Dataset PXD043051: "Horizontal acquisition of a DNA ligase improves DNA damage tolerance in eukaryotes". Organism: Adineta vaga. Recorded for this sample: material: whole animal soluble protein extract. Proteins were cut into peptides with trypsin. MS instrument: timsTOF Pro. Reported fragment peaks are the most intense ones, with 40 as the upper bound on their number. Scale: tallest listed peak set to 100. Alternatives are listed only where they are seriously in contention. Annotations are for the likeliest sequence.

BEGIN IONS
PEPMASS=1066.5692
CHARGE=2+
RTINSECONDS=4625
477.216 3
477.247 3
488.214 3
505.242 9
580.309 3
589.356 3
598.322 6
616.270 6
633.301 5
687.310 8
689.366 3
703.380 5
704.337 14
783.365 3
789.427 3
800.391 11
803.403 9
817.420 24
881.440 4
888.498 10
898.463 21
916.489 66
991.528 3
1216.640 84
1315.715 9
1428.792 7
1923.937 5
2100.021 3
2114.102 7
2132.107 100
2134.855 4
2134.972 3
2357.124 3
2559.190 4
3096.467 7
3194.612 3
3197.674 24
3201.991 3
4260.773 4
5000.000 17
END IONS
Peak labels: 477.247 -> a5; 488.214 -> b5-NH3; 505.242 -> b5; 616.270 -> b6-NH3; 633.301 -> b6; 687.310 -> b7-NH3; 704.337 -> b7; 789.427 -> a8; 800.391 -> b8-NH3; 817.420 -> b8; 888.498 -> a9; 916.489 -> b9; 991.528 -> y9; 1216.640 -> y11; 1315.715 -> y12; 1428.792 -> y13
Rank 1: GGINYQALVPQTSLDLDTVK
Probability: 90%
PTMs: none
Chemical formula: C94H154N24O32
Monoisotopic mass: 2131.1161 Da
Backbone bonds with an ion: 6 of 19
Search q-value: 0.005
Observed mass: 2131.124 Da
Residues whose order the peaks leave open: G1-Y5, P10-Q11, T12-K20